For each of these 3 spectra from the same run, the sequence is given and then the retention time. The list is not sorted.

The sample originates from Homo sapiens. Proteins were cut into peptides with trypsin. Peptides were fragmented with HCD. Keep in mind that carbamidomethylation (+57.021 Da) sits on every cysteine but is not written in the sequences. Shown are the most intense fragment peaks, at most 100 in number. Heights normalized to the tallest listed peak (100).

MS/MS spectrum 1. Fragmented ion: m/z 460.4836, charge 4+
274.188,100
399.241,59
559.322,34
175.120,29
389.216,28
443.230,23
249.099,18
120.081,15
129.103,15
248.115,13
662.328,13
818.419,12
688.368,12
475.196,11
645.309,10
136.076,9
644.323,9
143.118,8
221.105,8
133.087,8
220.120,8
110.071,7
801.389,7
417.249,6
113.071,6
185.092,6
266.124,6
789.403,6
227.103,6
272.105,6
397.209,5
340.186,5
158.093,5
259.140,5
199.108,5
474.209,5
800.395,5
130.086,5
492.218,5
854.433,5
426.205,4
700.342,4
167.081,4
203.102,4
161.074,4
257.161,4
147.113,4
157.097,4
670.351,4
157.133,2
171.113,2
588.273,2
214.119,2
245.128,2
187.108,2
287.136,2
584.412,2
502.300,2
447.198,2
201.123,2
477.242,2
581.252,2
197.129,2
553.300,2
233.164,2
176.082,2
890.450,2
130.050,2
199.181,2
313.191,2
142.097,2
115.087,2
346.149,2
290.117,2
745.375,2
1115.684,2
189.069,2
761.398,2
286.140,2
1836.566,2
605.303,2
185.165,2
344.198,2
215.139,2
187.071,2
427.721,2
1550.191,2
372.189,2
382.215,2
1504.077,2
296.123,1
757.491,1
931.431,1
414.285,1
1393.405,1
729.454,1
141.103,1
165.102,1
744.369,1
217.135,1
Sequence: QHPELGVGMTTEGIDVR, almost certain, 99%
Interpreted peaks: {"immonium H": 110.071, "int. GV-CO": 129.103, "int. LG-CO": 143.118, "int. GV": 157.097, "y1-NH3": 158.093, "int. GM-CO": 161.074, "int. LG": 171.113, "y1": 175.120, "int. TT-H2O": 185.092, "int. EG": 187.071, "int. GM": 189.069, "int. PE-CO": 199.108, "int. TT": 203.102, "int. GVG": 214.119, "int. PE": 227.103, "b2-H2O": 248.115, "b2-NH3": 249.099, "y2-NH3": 257.161, "b2": 266.124, "int. GMT-H2O": 272.105, "y2": 274.188, "int. GID": 286.140, "int. GMT": 290.117, "int. PEL": 340.186, "b3-NH3": 346.149, "y3-NH3": 372.189, "y3": 389.216, "int. PELG": 397.209, "b4-H2O": 474.209, "b4-NH3": 475.196, "b4": 492.218, "y4": 502.300, "int. PELGVG": 553.300, "y5": 559.322, "b5": 605.303, "b6-H2O": 644.323, "b6": 662.328, "y6-H2O": 670.351, "y6": 688.368, "b7-NH3": 744.369, "b7": 761.398, "b8-NH3": 801.389, "b8": 818.419}
RT: 41.6 min

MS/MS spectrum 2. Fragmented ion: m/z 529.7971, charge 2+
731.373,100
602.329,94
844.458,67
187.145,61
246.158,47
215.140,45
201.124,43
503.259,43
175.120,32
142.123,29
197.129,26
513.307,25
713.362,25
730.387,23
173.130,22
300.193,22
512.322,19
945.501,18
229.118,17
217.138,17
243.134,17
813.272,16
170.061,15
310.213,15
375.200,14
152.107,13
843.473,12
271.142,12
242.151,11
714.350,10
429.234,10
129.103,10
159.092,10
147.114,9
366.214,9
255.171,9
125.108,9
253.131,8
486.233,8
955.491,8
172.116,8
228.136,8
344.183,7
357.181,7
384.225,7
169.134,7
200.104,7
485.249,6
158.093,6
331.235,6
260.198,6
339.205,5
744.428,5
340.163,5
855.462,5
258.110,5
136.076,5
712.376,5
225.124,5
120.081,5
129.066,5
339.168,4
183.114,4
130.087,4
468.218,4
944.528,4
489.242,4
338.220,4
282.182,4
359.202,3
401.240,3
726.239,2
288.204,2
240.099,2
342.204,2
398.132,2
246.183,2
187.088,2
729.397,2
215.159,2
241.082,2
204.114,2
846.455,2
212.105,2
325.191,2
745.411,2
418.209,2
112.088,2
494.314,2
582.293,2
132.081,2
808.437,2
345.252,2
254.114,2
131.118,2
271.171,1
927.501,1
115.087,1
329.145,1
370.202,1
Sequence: LTIQ(deam)VQEAR, almost certain, 99%
Interpreted peaks: {"immonium R-NH3": 112.088, "y1-NH3": 158.093, "y1": 175.120, "a2": 187.145, "b2-H2O": 197.129, "int. Q(deam)V-CO": 201.124, "b2": 215.140, "int. VQ": 228.136, "int. Q(deam)V": 229.118, "int. QE-H2O": 240.099, "int. IQ(deam)": 243.134, "y2": 246.158, "int. QE": 258.110, "b3-H2O": 310.213, "int. QEA": 329.145, "int. IQ(deam)V": 342.204, "int. TIQ(deam)": 344.183, "int. Q(deam)VQ": 357.181, "y3": 375.200, "y4-H2O": 485.249, "y4-NH3": 486.233, "y4": 503.259, "y5": 602.329, "y6-H2O": 713.362, "y6-NH3": 714.350, "y6": 731.373, "y7": 844.458, "y8-H2O": 927.501, "y8": 945.501}
RT: 34.3 min

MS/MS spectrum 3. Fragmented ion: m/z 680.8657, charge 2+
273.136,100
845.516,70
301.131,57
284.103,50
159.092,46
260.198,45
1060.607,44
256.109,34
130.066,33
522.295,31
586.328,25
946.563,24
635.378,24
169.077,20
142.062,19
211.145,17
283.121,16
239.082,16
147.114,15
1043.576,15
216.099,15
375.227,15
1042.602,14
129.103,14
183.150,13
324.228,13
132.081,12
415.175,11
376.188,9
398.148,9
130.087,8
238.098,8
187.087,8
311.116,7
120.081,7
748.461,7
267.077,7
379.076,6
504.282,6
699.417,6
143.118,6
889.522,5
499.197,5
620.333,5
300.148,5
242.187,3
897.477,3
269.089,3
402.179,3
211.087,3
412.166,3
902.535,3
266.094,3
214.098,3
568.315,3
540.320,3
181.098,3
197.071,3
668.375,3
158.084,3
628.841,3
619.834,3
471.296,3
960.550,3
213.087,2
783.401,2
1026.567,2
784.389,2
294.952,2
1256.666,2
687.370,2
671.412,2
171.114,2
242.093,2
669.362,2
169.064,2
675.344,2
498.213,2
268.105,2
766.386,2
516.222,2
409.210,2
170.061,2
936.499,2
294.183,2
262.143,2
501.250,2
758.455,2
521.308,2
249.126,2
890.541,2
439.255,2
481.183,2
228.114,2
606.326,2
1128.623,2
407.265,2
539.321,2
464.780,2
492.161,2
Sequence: NWNTPIIFDLK, almost certain, 99%
Interpreted peaks: {"immonium F": 120.081, "y1-H2O": 129.103, "y1-NH3": 130.087, "y1": 147.114, "immonium W": 159.092, "int. PI-CO": 183.150, "int. PI": 211.145, "int. NT": 216.099, "y2-H2O": 242.187, "y2": 260.198, "a2": 273.136, "b2-H2O": 283.121, "b2-NH3": 284.103, "b2": 301.131, "int. PII": 324.228, "y3": 375.227, "int. IFD": 376.188, "b3-NH3": 398.148, "int. WNT": 402.179, "b3": 415.175, "y8-H2O^2": 464.780, "int. PIIF": 471.296, "b4-H2O": 498.213, "b4-NH3": 499.197, "y4-H2O": 504.282, "b4": 516.222, "y4": 522.295, "int. PIIFD": 586.328, "y5": 635.378, "y6": 748.461, "y7": 845.516, "y8": 946.563, "y9-H2O": 1042.602, "y9-NH3": 1043.576, "y9": 1060.607}
RT: 58.3 min